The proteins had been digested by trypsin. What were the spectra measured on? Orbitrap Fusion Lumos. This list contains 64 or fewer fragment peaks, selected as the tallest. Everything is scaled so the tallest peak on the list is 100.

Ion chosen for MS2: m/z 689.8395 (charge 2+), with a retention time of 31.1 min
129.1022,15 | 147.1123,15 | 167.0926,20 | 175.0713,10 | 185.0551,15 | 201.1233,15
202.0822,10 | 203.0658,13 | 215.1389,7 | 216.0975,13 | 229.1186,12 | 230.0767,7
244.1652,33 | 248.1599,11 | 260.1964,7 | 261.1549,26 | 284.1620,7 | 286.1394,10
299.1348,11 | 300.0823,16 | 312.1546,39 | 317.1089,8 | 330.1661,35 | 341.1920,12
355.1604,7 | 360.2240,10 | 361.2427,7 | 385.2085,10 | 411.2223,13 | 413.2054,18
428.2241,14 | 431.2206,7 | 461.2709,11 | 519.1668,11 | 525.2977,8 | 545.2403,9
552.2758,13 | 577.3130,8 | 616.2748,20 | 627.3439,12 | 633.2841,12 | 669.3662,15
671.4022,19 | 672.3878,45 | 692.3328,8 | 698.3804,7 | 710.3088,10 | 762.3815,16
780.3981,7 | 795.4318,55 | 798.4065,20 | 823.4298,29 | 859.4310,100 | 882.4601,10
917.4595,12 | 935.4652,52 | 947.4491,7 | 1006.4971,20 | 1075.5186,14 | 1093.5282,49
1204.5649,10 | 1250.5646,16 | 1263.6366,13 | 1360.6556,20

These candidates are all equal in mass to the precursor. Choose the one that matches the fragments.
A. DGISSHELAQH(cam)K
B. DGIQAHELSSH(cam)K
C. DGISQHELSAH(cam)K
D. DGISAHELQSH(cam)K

DGISAHELQSH(cam)K, listed as D. Matched b and y ions per candidate: 7 for A, 6 for B, 6 for C and 11 for D.

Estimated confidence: probable
Peaks accounted for: y1-H2O 129.10, y1 147.11, b3 286.14, y2 341.19, b4-H2O 355.16, y3 428.22, y5 669.37, b7 710.31, y6-H2O 780.40, y6 798.41, y7-H2O 917.46, y7 935.47, y8 1006.50, y9-H2O 1075.52, y9 1093.53, y11 1263.64